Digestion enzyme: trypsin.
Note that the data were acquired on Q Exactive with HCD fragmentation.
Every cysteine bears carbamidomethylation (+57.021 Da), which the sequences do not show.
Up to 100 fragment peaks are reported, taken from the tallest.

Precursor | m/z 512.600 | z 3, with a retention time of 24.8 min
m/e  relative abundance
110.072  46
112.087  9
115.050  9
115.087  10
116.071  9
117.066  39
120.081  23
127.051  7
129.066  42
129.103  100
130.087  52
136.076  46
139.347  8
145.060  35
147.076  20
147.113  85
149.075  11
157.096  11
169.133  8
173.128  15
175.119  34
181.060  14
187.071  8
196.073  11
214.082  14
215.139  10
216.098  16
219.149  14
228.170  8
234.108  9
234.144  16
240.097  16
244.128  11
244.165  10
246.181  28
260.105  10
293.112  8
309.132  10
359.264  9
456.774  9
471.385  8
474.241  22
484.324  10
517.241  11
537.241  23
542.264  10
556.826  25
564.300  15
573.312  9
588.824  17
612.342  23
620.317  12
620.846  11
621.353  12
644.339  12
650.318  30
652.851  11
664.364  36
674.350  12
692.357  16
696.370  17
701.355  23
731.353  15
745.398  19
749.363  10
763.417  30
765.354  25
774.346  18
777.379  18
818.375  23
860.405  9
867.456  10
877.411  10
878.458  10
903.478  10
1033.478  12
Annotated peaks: 129.103: y1-H2O; 147.113: y1; 130.087: y1-NH3; 117.066: a2; 664.364: y12-CH4SO++; 145.060: b2; 246.181: y2; 556.826: y10-CH4SO++; 588.824: y10++; 696.370: y12++; 692.357: y6; 214.082: b3-H2O; 674.350: y6-H2O; 644.339: y11-NH3++; 652.851: y11++; 359.264: y3; 112.087: R-NH3 immonium; 228.170: y2-H2O; 127.051: b2-H2O
Proposed peptide: GSSQSLRQEGM(ox)IVK - very strong
Monoisotopic mass: 1534.7773 Da
Intensity explained: 37%
Cleavages seen: 7 of 13
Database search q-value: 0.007
Neutral mass: 1534.778 Da